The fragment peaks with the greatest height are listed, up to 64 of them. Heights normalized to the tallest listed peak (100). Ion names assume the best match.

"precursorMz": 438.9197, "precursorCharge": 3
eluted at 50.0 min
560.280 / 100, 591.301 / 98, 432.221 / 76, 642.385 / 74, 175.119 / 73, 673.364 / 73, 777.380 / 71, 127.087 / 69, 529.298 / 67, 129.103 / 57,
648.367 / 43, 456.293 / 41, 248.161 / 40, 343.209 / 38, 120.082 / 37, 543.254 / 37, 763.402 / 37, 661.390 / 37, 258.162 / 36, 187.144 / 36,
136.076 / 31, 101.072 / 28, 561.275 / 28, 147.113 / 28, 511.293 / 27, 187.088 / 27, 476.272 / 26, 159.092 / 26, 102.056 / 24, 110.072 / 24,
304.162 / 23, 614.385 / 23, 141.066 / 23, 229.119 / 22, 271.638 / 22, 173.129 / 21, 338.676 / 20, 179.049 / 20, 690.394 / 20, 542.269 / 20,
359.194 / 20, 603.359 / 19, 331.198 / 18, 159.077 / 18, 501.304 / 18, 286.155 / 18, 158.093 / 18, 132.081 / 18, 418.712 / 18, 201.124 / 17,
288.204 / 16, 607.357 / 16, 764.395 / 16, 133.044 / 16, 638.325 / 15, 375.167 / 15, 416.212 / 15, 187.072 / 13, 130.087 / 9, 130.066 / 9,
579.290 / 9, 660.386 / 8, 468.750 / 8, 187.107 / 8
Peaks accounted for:
175.119,y1
304.162,y2
432.221,y3
560.280,y4
673.364,y5
416.212,b4
529.298,b5
642.385,b6
158.093,y1-NH3
286.155,y2-H2O
542.269,y4-H2O
543.254,y4-NH3
271.638,y4-H2O++
511.293,b5-H2O
501.304,a5
614.385,a6
101.072,immonium Q
102.056,immonium E
ID: KGTELLLQQER
Confidence in the match: 99%
Calculated monoisotopic mass: 1313.7303 Da | Mass error: +5.3 ppm | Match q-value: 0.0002 | Source protein: Leucyl-cystinyl aminopeptidase (Lnpep, Q8C129) | Protein positions: 624-634 | Organism: Mus musculus

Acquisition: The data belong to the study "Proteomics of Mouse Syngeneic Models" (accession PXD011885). Organism: Mus musculus. Sample conditions: strain: A20; tumor type: B cell lymphoma; extract: membrane-enriched fraction. Proteins were cut into peptides with trypsin. The fragmentation method was HCD, and the measurements were made on Q Exactive.